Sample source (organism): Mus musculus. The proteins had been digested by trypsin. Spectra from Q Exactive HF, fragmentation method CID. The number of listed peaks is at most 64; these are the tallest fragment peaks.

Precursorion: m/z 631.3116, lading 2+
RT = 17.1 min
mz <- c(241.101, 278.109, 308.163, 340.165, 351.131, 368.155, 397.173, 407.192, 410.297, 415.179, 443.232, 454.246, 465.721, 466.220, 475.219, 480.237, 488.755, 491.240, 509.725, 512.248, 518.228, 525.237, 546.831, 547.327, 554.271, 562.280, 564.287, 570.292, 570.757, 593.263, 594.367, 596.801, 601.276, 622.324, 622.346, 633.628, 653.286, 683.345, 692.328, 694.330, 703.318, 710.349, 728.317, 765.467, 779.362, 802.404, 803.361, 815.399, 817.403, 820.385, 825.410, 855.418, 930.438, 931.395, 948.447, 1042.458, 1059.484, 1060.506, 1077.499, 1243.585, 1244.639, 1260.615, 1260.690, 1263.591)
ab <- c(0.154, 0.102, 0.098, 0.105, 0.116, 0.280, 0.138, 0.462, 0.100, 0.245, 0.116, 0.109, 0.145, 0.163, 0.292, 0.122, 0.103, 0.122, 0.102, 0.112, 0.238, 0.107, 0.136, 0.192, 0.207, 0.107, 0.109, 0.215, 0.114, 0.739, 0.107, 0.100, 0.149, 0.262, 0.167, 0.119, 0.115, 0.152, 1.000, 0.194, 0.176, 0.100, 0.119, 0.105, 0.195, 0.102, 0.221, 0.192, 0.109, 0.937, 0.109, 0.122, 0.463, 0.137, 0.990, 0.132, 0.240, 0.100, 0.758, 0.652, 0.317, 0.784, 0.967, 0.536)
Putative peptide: ALEQQVE(+57.02)EMK
Match probability: 0.75
Other contenders: ALEQQVEEM(+57.02)K 0.05; ALEQQVEE(+57.02)MK 0.05
Measured neutral mass: 1260.609 Da
Explained peaks (top candidate): 397.173 is int(VE(+57.02)E-H2O); 407.192 is y3; 415.179 is int(VE(+57.02)E); 465.721 is y7-H2O++; 466.220 is y7-NH3++; 570.292 is b5; 593.263 is y4; 692.328 is y5; 803.361 is y6-NH3; 820.385 is y6; 855.418 is b7; 930.438 is y7-H2O; 948.447 is y7; 1059.484 is y8-H2O; 1077.499 is y8